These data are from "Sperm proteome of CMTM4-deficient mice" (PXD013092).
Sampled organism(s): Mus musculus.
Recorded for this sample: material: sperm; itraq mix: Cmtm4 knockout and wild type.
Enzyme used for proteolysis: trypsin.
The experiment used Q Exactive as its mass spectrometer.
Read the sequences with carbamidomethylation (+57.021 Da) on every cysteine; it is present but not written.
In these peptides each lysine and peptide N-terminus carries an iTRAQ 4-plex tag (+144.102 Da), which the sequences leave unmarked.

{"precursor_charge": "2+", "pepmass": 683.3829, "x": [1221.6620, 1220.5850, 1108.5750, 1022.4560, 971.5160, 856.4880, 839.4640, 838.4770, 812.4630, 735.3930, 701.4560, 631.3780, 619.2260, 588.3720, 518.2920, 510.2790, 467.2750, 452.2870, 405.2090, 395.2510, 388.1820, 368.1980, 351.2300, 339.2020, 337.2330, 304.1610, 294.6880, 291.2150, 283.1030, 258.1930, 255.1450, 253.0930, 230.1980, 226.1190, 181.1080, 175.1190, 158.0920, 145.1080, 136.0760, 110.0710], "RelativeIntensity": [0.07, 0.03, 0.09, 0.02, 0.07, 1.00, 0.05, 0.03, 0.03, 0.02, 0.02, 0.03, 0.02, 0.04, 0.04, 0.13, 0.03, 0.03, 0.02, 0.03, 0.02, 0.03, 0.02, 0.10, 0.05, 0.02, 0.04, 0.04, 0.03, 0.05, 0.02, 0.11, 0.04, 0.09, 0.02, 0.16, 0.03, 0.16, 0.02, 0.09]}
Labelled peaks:
110.0710  imm H
145.1080  whole tag
158.0920  y1-NH3
175.1190  y1
226.1190  PQ internal
230.1980  a1
253.0930  HD internal
258.1930  b1
304.1610  y2
339.2020  PQL internal
368.1980  b5^2
388.1820  y3-NH3
395.2510  b2
405.2090  y3
452.2870  PQLL internal
510.2790  b3
518.2920  y4
631.3780  y5
735.3930  b5
838.4770  y7-H2O
839.4640  y7-NH3
856.4880  y7
971.5160  y8
1108.5750  y9
Shortlist:
1) IHDPQLLTER: firm, 99%
Chemical formula: C57[13C]3H100N17[15N]O18
Theoretical neutral mass: 1364.7534 Da
Backbone bonds with an ion: 8 of 9
Neutral mass: 1364.751 Da
Order not shown by the fragments: P4-Q5